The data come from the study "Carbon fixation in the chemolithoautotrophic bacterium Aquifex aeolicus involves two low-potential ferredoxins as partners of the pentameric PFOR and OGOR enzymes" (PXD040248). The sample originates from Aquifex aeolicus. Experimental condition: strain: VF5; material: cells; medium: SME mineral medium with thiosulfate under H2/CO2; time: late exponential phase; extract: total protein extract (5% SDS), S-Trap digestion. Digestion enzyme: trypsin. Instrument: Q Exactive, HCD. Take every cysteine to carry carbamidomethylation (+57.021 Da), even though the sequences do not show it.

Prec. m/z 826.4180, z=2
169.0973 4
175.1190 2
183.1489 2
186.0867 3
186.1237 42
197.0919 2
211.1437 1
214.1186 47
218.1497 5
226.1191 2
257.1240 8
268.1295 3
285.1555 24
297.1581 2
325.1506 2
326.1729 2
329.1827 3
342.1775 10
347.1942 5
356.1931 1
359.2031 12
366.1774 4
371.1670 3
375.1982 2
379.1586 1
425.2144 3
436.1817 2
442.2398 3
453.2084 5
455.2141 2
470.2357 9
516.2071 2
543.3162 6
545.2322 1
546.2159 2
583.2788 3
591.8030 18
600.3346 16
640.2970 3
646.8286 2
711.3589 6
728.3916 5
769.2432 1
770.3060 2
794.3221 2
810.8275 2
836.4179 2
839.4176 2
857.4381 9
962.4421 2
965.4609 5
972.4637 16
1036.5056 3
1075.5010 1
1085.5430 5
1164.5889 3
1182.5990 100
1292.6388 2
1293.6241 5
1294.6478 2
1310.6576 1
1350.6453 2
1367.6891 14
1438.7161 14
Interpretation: NVAGQPIDEQGPVEAK 99%
Mods: none
Molecular formula: C70H114N20O26
Calculated monoisotopic mass: 1650.8213 Da
From protein: ATP synthase subunit beta (atpD, O67828)
Protein's organism: Aquifex aeolicus
Observed mass: 1650.821 Da
Peaks accounted for: y2 = 218.15 | y3 = 347.19 | y5 = 543.32 | y6 = 600.33 | y7 = 728.39 | y8 = 857.44 | y9 = 972.46 | y10 = 1085.54 | y11 = 1182.60 | y11^2 = 591.80 | y12 = 1310.66 | y13 = 1367.69 | y14 = 1438.72 | b2 = 214.12 | b3 = 285.16 | b4 = 342.18 | b5 = 470.24 | y3-H2O = 329.18 | y8-H2O = 839.42 | y11-H2O = 1164.59 | y12-H2O = 1292.64 | y12-NH3 = 1293.62 | y12-H2O^2 = 646.83 | y13-NH3 = 1350.65 | b2-NH3 = 197.09 | b3-NH3 = 268.13 | b4-NH3 = 325.15 | b5-NH3 = 453.21 | a2 = 186.12 | a5 = 442.24 | int. PI-CO = 183.15 | int. GQ = 186.09 | int. PI = 211.14 | int. QP = 226.12 | int. AGQ = 257.12 | int. PID = 326.17 | int. VAGQ = 356.19 | int. PIDE = 455.21 | int. PIDEQG = 640.30